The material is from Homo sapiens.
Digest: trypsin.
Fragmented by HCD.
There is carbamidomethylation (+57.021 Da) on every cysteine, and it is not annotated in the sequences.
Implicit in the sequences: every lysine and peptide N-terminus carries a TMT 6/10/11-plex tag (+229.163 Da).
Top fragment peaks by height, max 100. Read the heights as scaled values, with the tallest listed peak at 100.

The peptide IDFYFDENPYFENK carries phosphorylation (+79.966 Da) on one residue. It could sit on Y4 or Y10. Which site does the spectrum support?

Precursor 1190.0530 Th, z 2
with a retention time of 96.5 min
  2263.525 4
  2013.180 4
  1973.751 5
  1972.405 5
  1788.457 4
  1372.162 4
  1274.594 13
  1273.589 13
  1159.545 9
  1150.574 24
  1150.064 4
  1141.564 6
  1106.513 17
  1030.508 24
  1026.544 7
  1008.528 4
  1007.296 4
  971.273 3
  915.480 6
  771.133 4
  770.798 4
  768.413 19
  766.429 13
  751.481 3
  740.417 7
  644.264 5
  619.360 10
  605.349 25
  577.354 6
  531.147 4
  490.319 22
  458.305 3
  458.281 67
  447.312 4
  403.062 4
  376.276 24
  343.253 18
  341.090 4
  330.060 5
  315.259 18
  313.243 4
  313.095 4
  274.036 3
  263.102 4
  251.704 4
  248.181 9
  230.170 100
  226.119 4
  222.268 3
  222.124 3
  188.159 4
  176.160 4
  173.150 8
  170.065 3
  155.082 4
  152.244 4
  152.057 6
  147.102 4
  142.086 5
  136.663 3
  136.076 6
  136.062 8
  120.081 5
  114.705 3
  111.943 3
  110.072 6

The evidence from b4 at 768.413, b6 at 1030.508 and y6 at 1106.513 fits Y10 and not Y4. Modification site Y10, peptide IDFYFDENPY[+79.9663]FENK.

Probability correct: 0.99
Interpreted peaks:
120.081,Imm-F
136.076,Imm-Y
230.170,cleaved tag
263.102,int DF
313.095,int PY[+79.9663]-CO
315.259,a1
341.090,int PY[+79.9663]
343.253,b1
376.276,y1
458.281,b2
490.319,y2
577.354,a3
605.349,b3
619.360,y3
740.417,a4
766.429,y4
768.413,b4
915.480,b5
1030.508,b6
1106.513,y6
1159.545,b7
1273.589,b8
1274.594,b8 M+1